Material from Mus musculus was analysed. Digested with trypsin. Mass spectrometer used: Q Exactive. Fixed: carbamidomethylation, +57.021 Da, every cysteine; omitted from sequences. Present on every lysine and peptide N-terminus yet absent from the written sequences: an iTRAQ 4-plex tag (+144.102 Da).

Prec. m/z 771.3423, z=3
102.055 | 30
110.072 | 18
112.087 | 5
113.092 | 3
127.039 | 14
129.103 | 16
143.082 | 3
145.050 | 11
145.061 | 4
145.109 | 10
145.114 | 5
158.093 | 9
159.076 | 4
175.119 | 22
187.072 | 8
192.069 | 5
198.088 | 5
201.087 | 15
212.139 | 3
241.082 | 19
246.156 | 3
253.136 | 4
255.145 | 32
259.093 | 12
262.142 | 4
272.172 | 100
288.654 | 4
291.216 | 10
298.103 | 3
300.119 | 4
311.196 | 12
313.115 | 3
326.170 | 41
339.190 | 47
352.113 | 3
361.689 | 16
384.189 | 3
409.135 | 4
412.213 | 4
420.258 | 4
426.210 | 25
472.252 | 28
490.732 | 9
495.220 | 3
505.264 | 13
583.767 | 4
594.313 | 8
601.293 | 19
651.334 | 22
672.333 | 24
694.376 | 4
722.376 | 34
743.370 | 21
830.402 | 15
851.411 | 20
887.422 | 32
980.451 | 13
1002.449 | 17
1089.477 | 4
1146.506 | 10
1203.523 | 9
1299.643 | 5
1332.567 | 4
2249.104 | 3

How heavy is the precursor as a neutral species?
It is 2311.005 Da, since (m/z − 1.00728) × 3 gives that value.

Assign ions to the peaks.
175.119 is y1 +R | 272.172 is y2 +P | 472.252 is y4 +AE | 601.293 is y5 +E | 672.333 is y6 +A | 743.370 is y7 +A | 830.402 is y8 +S | 887.422 is y9 +G | 1002.449 is y10 +D | 1089.477 is y11 +S | 1146.506 is y12 +G | 1203.523 is y13 +G | 1332.567 is y14 +E | 339.190 is b2 +GH | 262.142 is b4++ +PS | 594.313 is b5 +A | 651.334 is b6 +G | 326.170 is b6++ | 722.376 is b7 +A | 361.689 is b7++ | 851.411 is b8 +E | 426.210 is b8++ | 980.451 is b9 +E | 490.732 is b9++ | 583.767 is b11++ +EG | 158.093 is y1-NH3 | 255.145 is y2-NH3 | 384.189 is y3-NH3 | 505.264 is b4-H2O | 253.136 is b4-H2O++ | 288.654 is b5-H2O++ | 311.196 is a2 | 694.376 is a7 | 143.082 is int(AA) | 145.061 is int(GS) | 159.076 is int(SA) | 187.072 is int(EG) | 201.087 is int(AE) | 241.082 is int(EE-H2O) | 259.093 is int(EE) | 102.055 is imm(E) | 110.072 is imm(H) | 112.087 is imm(R-NH3) | 145.109 is intact tag

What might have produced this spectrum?
GHPSAGAEEEGGSDGSAAEAEPR - 0.99

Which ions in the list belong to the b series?
b2, b4, b5, b6, b7, b8, b9 and b11.

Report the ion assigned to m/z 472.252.
m/z 472.252 is identified as y4, representing the last 4 residues (AEPR), charge 1+.